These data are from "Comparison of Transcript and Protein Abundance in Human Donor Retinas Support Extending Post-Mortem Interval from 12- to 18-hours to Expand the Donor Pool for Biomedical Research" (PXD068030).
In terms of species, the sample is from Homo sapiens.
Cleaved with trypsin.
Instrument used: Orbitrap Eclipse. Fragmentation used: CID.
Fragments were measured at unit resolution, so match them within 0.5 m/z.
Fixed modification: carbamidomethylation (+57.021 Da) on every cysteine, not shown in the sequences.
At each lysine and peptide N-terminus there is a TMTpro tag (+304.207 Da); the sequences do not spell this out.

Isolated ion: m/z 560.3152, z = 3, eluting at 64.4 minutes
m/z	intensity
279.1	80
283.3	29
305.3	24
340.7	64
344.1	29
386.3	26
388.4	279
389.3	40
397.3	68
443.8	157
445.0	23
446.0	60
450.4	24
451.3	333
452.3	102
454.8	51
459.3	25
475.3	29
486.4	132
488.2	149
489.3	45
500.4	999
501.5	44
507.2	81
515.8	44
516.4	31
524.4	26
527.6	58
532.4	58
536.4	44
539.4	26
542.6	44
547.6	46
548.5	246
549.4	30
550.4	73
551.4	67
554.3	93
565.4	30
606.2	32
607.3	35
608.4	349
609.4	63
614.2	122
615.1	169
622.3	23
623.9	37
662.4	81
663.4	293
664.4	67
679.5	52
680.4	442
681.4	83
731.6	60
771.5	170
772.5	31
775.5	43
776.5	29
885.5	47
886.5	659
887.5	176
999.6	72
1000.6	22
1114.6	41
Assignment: FGVYDIDNK (99%)
Elemental formula: C65[13C]14H121N13[15N]4O22
Monoisotopic mass: 1677.9223 Da
Mass error: +0.9 ppm
Matched intensity: 70%
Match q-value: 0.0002
From protein: Copine-3 (CPNE3, O75131)
Taxon: Homo sapiens
Measured neutral mass: 1677.924 Da
Stretches of unproven order: F1-V3
Labelled peaks: 451.3 is y1, 565.4 is y2, 680.4 is y3, 340.7 is y3 2+, 397.3 is y4 2+, 454.8 is y5 2+, 536.4 is y6 2+, 608.4 is b3, 771.5 is b4, 386.3 is b4 2+, 886.5 is b5, 443.8 is b5 2+, 999.6 is b6, 500.4 is b6 2+, 1114.6 is b7, 615.1 is b8 2+, 662.4 is y3-H2O, 663.4 is y3-NH3, 775.5 is y4-H2O, 388.4 is y4-H2O 2+, 554.3 is prec-H2O 3+, 609.4 is b3 iso1, 664.4 is y3-NH3 iso1, 681.4 is y3 iso1, 772.5 is b4 iso1, 887.5 is b5 iso1, 1000.6 is b6 iso1